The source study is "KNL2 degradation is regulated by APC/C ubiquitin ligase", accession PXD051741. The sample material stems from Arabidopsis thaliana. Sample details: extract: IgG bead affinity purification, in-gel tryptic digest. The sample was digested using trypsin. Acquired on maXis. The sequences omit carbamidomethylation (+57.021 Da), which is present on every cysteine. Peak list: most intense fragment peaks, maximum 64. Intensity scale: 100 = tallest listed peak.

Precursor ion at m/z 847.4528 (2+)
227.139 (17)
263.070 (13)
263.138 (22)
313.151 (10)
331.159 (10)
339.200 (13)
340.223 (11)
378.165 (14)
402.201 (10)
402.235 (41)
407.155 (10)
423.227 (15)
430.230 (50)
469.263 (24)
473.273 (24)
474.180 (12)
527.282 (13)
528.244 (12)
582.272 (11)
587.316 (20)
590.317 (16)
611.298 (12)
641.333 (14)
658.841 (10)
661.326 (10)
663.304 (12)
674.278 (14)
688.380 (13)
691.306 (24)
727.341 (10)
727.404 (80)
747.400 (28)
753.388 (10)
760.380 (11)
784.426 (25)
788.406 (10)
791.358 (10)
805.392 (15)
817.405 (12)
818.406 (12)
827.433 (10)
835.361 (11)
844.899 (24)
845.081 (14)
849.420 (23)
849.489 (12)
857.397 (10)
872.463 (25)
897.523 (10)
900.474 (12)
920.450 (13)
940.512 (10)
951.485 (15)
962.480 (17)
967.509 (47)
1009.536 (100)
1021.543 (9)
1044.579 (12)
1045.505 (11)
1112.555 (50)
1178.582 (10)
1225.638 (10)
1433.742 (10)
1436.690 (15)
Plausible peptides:
  [Acetyl]-LAIELGDNVPSLPEGK - outside chance
Observed mass: 1692.891 Da
Fragment assignments: 227.139 -> b2, 340.223 -> b3, 430.230 -> y4, 469.263 -> b4, 727.404 -> y7, 940.512 -> y9, 967.509 -> b9, 1112.555 -> y11, 1225.638 -> y12